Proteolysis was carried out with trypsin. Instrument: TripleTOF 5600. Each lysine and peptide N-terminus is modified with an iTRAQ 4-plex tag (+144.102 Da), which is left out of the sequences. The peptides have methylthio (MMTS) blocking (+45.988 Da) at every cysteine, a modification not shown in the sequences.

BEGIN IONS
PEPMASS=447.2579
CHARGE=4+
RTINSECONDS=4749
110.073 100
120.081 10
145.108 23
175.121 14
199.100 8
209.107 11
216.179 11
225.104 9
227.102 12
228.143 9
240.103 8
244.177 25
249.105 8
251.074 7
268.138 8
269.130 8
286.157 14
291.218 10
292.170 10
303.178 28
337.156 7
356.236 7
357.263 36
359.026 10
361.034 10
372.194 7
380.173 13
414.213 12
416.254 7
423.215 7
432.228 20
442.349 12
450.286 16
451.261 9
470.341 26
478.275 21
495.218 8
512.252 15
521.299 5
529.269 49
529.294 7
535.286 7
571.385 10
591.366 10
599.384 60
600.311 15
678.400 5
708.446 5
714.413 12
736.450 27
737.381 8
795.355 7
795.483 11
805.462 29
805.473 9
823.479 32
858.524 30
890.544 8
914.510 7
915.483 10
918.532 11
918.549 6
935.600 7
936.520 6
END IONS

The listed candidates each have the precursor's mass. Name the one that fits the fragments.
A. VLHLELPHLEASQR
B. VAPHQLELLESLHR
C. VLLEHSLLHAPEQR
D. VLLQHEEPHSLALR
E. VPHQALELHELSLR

Select C (VLLEHSLLHAPEQR). Count the b and y ions that match: 5 for A, 2 for B, 12 for C, 4 for D and 2 for E.

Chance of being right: 99%
Peak annotations:
110.07  imm. H
599.38  b4
529.27  y4
357.26  b2
823.48  b6
303.18  y2
736.45  b5
470.34  b3
244.18  b1
145.11  whole tag
432.23  y3
600.31  y5
512.25  y4-NH3
175.12  y1
442.35  a3
227.10  internal-PE
414.21  y3-H2O
216.18  a1
795.48  a6
805.47  b6-H2O
737.38  y6
918.55  b7-H2O